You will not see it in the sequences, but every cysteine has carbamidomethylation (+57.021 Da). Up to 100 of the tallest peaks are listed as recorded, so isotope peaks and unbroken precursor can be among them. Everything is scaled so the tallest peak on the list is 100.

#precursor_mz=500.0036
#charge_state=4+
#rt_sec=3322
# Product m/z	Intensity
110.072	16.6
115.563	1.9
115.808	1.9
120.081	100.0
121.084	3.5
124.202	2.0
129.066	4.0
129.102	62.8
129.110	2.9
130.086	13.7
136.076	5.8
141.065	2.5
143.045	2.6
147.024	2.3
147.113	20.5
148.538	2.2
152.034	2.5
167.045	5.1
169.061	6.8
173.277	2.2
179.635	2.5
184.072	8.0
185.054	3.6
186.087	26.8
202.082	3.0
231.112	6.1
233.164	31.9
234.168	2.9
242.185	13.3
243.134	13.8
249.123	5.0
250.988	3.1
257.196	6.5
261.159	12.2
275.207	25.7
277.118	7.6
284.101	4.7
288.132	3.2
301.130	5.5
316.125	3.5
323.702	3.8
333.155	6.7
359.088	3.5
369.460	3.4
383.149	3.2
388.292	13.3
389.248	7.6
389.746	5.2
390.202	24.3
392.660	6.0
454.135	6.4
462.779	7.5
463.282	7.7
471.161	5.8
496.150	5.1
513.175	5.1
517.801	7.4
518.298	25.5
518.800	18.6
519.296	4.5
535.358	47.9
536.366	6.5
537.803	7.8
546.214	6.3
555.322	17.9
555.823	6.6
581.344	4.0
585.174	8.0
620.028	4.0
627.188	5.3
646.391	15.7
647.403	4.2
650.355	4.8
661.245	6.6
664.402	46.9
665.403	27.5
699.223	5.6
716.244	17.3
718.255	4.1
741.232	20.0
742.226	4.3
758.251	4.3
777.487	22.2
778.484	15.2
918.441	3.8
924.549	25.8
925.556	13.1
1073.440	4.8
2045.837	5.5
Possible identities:
#1 NDYHMNLGQFLEFLKK - 99%
Theoretical neutral mass: 1995.9877 Da | Taxon: Homo sapiens | Stretches of unproven order: N1-M5, N6-L7, G8-Q9
Marked peaks: 110.072 = Imm-H; 120.081 = Imm-F; 121.084 = Imm-F iso1; 129.102 = y1-H2O; 130.086 = y1-NH3; 136.076 = Imm-Y; 147.113 = y1; 186.087 = internal GQ; 202.082 = a2; 233.164 = internal FL-CO; 234.168 = internal FL-CO iso1; 242.185 = internal LK; 243.134 = internal LE; 249.123 = internal EF-CO; 257.196 = y2-H2O; 261.159 = internal FL; 275.207 = y2; 277.118 = internal EF; 301.130 = internal YH; 323.702 = y5-H2O++; 333.155 = internal GQF; 383.149 = internal HMN; 388.292 = y3; 389.248 = y6++; 389.746 = y6++ iso1; 390.202 = internal FLE; 462.779 = y7++; 463.282 = y7++ iso1; 513.175 = b4-NH3; 517.801 = y8-H2O++; 518.298 = y8-NH3++; 518.800 = y8-NH3++ iso1; 535.358 = y4; 536.366 = y4 iso1; 546.214 = internal YHMN; 555.322 = y9++; 555.823 = y9++ iso1; 646.391 = y5-H2O; 661.245 = b5; 664.402 = y5; 665.403 = y5 iso1; 758.251 = b6-NH3; 777.487 = y6; 778.484 = y6 iso1; 924.549 = y7; 925.556 = y7 iso1; 1073.440 = b9

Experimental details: The biological source of the sample is Homo sapiens. Proteins were proteolysed with trypsin. The experiment used HCD for fragmentation.